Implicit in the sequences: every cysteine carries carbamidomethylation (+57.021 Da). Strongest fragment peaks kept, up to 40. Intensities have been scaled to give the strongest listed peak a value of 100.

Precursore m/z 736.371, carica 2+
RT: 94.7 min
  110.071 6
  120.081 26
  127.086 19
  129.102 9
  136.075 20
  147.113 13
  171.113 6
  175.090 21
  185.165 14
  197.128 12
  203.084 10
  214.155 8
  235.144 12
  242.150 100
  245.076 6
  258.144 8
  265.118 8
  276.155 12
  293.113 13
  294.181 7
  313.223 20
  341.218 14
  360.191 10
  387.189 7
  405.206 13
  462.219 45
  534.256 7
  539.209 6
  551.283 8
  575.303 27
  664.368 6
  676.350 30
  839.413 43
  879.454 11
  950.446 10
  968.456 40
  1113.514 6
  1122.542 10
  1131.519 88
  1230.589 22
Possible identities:
1. AGLVYEYTLGEEK 99%
Modifications: none | Molecular formula: C67H102N14O23 | Calculated monoisotopic mass: 1470.7242 Da | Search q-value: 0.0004 | Protein's organism: Mus musculus | Residues the ladder does not order: A1-L3, G10-E11
What each peak is: 147.113 [y1]; 276.155 [y2]; 462.219 [y4]; 575.303 [y5]; 676.350 [y6]; 839.413 [y7]; 968.456 [y8]; 1131.519 [y9]; 1230.589 [y10]; 242.150 [b3]; 341.218 [b4]; 129.102 [y1-H2O]; 258.144 [y2-H2O]; 387.189 [y3-H2O]; 950.446 [y8-H2O]; 1113.514 [y9-H2O]; 214.155 [a3]; 313.223 [a4]; 171.113 [GL internal]; 265.118 [YT internal]; 293.113 [YE internal]; 136.075 [immonium Y]

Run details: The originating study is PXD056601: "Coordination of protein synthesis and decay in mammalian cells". Organism: Mus musculus. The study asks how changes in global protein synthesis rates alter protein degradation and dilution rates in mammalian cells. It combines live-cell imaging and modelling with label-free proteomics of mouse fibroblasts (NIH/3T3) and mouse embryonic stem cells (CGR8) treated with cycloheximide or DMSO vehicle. The protease used was trypsin. Setup: Orbitrap Exploris 480, HCD.